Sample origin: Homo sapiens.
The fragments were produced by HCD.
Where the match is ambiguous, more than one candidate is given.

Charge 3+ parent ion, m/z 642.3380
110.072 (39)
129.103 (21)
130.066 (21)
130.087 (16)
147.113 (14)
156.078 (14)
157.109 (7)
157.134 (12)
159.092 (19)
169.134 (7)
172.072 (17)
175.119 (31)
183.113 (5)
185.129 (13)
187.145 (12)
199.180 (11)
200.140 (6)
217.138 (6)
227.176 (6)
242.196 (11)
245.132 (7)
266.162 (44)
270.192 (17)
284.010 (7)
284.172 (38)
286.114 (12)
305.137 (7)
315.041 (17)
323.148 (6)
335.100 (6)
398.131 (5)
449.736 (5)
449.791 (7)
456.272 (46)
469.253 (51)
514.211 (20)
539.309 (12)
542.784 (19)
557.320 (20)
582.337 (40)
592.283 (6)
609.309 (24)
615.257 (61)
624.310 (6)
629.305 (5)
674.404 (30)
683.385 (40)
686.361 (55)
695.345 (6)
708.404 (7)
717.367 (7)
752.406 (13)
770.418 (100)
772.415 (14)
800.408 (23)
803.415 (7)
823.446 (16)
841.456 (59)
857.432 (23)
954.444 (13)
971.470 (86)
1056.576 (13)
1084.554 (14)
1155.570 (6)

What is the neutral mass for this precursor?
By the relation M = (m/z − 1.00728) × 3, M is 1923.992 Da.

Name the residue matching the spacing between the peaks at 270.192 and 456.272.
They sit 186.080 apart, and that matches tryptophan (W) (residue mass 186.079).

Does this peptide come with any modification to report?
No, none to report.

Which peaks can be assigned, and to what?
110.072 (immonium H), 129.103 (y1-H2O), 130.087 (y1-NH3), 147.113 (y1), 157.134 (LA-CO internal), 159.092 (immonium W), 172.072 (NG internal), 185.129 (LA internal), 242.196 (a2), 266.162 (y2-H2O), 270.192 (b2), 284.172 (y2), 286.114 (NGN internal), 323.148 (GQH internal), 456.272 (b3), 469.253 (y4), 539.309 (b4-H2O), 542.784 (b9++), 557.320 (b4), 582.337 (y5), 683.385 (y6), 686.361 (b5), 752.406 (y7-H2O), 770.418 (y7), 772.415 (a6), 800.408 (b6), 823.446 (y8-H2O), 841.456 (y8), 857.432 (b7), 954.444 (b8-NH3), 971.470 (b8), 1084.554 (b9)

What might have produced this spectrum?
RIWTENGNLASTLGQHK, 0.99

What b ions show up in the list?
b2, b3, b4, b5, b6, b7, b8 and b9.

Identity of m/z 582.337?
The ion y5 gives the peak at m/z 582.337; it corresponds to the last 5 residues (LGQHK), charge 1+.